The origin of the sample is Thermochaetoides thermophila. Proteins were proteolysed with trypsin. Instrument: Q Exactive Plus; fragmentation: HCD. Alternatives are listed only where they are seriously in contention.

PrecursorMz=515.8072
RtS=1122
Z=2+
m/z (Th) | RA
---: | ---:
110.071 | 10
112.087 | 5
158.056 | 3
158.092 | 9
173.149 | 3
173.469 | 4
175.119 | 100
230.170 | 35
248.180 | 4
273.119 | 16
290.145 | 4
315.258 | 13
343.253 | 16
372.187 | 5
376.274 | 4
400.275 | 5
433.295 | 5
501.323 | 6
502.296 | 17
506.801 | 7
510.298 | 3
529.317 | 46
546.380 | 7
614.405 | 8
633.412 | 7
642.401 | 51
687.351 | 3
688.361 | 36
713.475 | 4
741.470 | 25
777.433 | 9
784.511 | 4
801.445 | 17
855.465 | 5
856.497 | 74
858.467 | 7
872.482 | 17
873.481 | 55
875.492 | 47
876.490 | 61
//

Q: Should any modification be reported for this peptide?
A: Yes. To report: a TMT 6/10/11-plex tag on the N-terminus.

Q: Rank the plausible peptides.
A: [+229.1629]-IGEIVDR
Estimated confidence: probable, 85%
Lower-ranked matches: [+229.1629]-LGELVDR (unlikely, 10%)
Mass alone cannot separate the I and L versions.

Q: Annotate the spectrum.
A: y1 175.119, y2 290.145, y4 502.296, y6 688.361, b1 343.253, b2 400.275, b3 529.317, b4 642.401, b5 741.470, b6 856.497, y1-NH3 158.092, y2-NH3 273.119, y3-NH3 372.187, a1 315.258, a3 501.323, a4 614.405, a5 713.475, precursor-H2O^2+ 506.801, Imm-R-NH3 112.087, whole tag 230.170

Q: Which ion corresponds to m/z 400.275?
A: The peak at m/z 400.275 comes from b2, that is, the first 2 residues (IG), charge 1+.